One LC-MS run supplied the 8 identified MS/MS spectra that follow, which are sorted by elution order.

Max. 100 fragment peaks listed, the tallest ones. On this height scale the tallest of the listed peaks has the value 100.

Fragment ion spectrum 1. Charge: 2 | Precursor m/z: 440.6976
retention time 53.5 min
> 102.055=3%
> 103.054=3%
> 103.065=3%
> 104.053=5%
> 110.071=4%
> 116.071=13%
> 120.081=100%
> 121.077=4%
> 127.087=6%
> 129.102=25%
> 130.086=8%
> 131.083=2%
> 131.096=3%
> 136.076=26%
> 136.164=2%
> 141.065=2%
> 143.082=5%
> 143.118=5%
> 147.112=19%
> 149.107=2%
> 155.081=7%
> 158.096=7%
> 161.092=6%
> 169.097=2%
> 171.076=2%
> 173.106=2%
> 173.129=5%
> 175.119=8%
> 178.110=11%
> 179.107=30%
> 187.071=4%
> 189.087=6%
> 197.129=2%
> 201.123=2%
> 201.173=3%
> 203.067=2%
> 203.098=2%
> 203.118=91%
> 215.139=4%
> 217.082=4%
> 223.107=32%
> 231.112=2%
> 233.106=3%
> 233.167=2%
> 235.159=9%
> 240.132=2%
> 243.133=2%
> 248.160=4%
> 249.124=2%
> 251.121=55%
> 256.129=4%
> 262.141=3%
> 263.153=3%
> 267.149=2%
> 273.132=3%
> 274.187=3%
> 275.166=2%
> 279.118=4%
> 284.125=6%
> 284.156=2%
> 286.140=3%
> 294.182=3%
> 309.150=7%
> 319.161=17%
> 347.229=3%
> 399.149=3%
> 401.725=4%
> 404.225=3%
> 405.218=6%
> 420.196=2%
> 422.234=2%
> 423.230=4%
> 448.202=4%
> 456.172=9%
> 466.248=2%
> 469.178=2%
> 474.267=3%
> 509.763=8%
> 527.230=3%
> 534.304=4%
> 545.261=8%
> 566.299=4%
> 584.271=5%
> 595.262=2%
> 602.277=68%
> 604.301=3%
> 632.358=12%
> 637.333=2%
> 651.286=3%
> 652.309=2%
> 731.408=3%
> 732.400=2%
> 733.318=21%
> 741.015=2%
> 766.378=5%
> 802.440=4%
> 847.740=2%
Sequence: FMGPEGDK (prob. 0.99)
Peak labels:
Imm-E: 102.055
Imm-M: 104.053
Imm-F: 120.081
y(1)-H2O: 129.102
y(1)-NH3: 130.086
y(1): 147.112
a(2): 251.121
y(2): 262.141
y(5)++: 273.132
b(2): 279.118
internal GPE: 284.125
y(3): 319.161
internal PEGD: 399.149
y(4): 448.202
y(5): 545.261
y(6)-H2O: 584.271
y(6): 602.277
y(7): 733.318

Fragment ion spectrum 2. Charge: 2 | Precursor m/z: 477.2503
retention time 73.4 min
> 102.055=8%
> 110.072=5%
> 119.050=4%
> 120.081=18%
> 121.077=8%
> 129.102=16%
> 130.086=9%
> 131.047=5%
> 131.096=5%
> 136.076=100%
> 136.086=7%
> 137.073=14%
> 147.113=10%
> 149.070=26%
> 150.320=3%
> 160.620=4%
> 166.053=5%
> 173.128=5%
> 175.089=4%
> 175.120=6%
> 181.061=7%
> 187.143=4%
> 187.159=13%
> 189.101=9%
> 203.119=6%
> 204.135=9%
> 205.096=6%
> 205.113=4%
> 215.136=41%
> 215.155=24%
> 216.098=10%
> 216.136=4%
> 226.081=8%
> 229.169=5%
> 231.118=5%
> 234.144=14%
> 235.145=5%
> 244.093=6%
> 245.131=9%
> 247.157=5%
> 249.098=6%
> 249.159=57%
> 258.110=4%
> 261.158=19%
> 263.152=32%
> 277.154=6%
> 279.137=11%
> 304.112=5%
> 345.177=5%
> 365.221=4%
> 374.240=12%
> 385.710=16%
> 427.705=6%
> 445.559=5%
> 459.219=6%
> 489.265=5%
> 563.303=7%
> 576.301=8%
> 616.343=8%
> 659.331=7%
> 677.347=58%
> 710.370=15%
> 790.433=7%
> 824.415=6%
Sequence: YLTSDLGGK (prob. 0.99)
Peak labels:
y(1)-H2O: 129.102
y(1)-NH3: 130.086
Imm-Y: 136.076
y(1): 147.113
y(2): 204.135
a(2): 249.159
y(3): 261.158
b(2): 277.154
internal TSD: 304.112
y(4): 374.240
y(5): 489.265
y(6): 576.301
y(7)-H2O: 659.331
y(7): 677.347
y(8): 790.433

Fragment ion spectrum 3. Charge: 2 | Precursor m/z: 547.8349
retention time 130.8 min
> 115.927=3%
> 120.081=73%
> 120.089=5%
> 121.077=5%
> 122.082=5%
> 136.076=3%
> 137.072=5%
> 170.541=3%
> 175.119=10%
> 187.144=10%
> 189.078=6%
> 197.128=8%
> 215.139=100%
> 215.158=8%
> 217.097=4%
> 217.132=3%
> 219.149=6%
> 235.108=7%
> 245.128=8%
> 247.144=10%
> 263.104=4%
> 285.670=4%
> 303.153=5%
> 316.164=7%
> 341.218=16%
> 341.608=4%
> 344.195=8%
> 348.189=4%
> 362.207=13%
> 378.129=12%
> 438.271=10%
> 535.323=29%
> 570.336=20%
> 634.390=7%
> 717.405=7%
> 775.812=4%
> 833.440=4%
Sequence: ITFVVPPPPK (prob. 0.99)
Peak labels:
Imm-F: 120.081
a(2): 187.144
b(2)-H2O: 197.128
b(2): 215.139
internal FV-CO: 219.149
internal FV: 247.144
y(3): 341.218
b(3)-H2O: 344.195
internal TFV: 348.189
b(3): 362.207
y(4): 438.271
y(5): 535.323
y(6): 634.390

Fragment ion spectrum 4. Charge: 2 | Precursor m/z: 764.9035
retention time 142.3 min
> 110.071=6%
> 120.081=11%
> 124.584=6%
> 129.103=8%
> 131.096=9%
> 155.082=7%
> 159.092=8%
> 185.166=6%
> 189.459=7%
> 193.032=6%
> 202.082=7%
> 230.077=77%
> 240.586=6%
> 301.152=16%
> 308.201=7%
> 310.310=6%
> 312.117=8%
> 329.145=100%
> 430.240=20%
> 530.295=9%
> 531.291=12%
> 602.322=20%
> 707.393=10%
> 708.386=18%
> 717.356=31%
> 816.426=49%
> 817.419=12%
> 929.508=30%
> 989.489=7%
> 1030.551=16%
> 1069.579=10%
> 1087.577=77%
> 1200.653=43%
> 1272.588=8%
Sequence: NDVLGTIVDATPASR (prob. 0.99)
Peak labels:
a(2): 202.082
b(2): 230.077
a(3): 301.152
b(3)-NH3: 312.117
b(3): 329.145
y(4): 430.240
y(5): 531.291
y(6): 602.322
y(7): 717.356
y(8): 816.426
y(9): 929.508
y(10): 1030.551
y(11)-H2O: 1069.579
y(11): 1087.577
y(12): 1200.653

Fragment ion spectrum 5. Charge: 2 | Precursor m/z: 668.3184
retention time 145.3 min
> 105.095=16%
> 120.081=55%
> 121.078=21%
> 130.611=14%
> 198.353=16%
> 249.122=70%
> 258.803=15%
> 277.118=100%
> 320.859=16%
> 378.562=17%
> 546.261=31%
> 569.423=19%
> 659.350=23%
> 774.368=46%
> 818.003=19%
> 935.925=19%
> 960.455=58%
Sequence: FEVWDLGGQER (prob. 0.99)
Peak labels:
Imm-F: 120.081
a(2): 249.122
b(2): 277.118
y(5): 546.261
y(6): 659.350
y(7): 774.368
y(8): 960.455

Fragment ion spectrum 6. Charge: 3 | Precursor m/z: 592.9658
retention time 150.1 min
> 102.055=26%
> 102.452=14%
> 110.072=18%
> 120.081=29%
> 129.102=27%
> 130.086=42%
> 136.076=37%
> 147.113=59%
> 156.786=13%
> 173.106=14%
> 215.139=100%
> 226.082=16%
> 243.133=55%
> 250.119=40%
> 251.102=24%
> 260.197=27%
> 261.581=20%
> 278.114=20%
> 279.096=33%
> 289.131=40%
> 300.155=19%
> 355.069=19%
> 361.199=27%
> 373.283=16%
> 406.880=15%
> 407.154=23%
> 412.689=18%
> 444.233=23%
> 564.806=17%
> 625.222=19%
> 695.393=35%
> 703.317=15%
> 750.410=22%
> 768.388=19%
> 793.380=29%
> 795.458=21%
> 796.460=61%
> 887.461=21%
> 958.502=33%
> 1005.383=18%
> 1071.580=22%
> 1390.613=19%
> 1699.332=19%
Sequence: IENYEGLAHFDDILK (prob. 0.99)
Peak labels:
Imm-E: 102.055
Imm-H: 110.072
Imm-F: 120.081
y(1)-H2O: 129.102
y(1)-NH3: 130.086
Imm-Y: 136.076
y(1): 147.113
a(2): 215.139
b(2): 243.133
internal NY-CO: 250.119
y(2): 260.197
internal NY: 278.114
internal EGL: 300.155
y(3): 373.283
internal ENY: 407.154
y(7)++: 444.233
y(10)++: 564.806
y(6): 750.410
y(7): 887.461
y(8): 958.502
y(9): 1071.580

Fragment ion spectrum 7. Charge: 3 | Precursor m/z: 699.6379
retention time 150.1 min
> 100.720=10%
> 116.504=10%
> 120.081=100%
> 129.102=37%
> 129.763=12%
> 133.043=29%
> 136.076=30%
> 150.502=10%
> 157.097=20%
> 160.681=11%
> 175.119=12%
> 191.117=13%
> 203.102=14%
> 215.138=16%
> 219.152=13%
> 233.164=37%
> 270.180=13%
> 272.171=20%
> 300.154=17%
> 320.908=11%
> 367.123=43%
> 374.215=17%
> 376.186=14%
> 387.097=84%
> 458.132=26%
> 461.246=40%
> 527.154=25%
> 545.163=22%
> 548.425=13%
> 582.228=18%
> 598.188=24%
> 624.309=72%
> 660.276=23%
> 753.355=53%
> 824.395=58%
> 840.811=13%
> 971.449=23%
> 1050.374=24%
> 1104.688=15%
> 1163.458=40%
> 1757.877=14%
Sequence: GVLFDMDGVLC(cam)DSEHC(cam)SR (prob. 0.90)
Peak labels:
Imm-F: 120.081
a(2): 129.102
Imm-C(cam): 133.043
b(2): 157.097
y(1): 175.119
b(3): 270.180
internal LFD: 376.186
y(9)++: 582.228
y(11)++: 660.276
y(8): 1050.374
y(9): 1163.458

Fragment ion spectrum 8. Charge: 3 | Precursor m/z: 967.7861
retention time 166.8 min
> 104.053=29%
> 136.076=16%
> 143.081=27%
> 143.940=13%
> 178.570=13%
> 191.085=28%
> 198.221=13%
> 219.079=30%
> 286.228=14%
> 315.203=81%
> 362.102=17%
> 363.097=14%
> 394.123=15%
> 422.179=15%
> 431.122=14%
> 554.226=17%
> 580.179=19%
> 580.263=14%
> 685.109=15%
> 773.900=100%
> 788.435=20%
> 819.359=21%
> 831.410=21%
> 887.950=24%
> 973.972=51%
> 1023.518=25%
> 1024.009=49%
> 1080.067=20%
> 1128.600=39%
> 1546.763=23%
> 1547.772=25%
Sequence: SMMDDYLVGDIDPSSFPDKPTFQPAK (prob. 0.90)
Peak labels:
Imm-M: 104.053
Imm-Y: 136.076
a(2): 191.085
b(2): 219.079
y(3): 315.203
internal MDD: 362.102
internal DDY: 394.123
b(5): 580.179
y(14)++: 773.900
y(7): 788.435
y(15)++: 831.410
y(16)++: 887.950
y(18)++: 973.972
y(19)++: 1023.518
y(20)++: 1080.067
y(10): 1128.600
y(14): 1546.763
y(14) isotope: 1547.772

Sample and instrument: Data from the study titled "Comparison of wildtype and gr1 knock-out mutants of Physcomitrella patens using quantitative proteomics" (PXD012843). The sample was sourced from Physcomitrium patens. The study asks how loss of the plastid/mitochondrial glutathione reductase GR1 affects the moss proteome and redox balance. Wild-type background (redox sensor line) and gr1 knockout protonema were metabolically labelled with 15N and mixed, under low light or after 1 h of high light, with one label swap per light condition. Digestion enzyme: trypsin. The instrument was Q Exactive, and the fragmentation method was HCD.